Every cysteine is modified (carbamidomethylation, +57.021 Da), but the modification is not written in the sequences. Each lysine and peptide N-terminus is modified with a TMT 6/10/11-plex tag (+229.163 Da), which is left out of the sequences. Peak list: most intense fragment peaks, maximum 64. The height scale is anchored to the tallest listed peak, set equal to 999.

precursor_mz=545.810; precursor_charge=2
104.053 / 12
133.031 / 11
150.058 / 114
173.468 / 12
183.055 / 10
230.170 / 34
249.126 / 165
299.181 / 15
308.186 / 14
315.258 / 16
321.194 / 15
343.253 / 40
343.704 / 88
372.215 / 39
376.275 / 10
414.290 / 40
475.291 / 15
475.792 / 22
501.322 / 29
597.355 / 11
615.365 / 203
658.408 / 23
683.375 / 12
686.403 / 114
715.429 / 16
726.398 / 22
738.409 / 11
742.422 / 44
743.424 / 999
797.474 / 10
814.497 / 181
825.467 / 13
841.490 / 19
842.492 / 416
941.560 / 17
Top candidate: IASNAGVVM
Confidence: 0.99
Mods: only the fixed ones; Elemental formula: C44[13C]4H84N11[15N]O14S; Monoisotopic mass: 1089.6055 Da; Source protein: 60S ribosomal protein l23-like protein (CTHT_0074440, G0SI44); Residues: 131-139; Species: Chaetomium thermophilum; Residues the ladder does not order: none
Annotation:
- 743.424: b6
- 842.492: b7
- 615.365: b4
- 814.497: a7
- 249.126: y2
- 150.058: y1
- 686.403: b5
- 414.290: b2
- 343.253: b1
- 230.170: intact tag
- 501.322: b3
- 658.408: a5
- 726.398: b6-NH3
- 941.560: b8
- 715.429: a6
- 315.258: a1
- 825.467: b7-NH3
- 104.053: imm. M
- 597.355: b4-H2O

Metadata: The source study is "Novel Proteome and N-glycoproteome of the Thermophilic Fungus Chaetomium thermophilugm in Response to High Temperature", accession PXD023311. In terms of species, the sample is from Thermochaetoides thermophila. Sample conditions: strain: CGMCC 3.17990; material: mycelium; medium: CCM medium; time: 3 days growth; temperature: 30, 50 and 55 °C mixed in one TMT set; fraction: 8. Enzyme used for proteolysis: trypsin. Run on Q Exactive Plus, fragmented with HCD.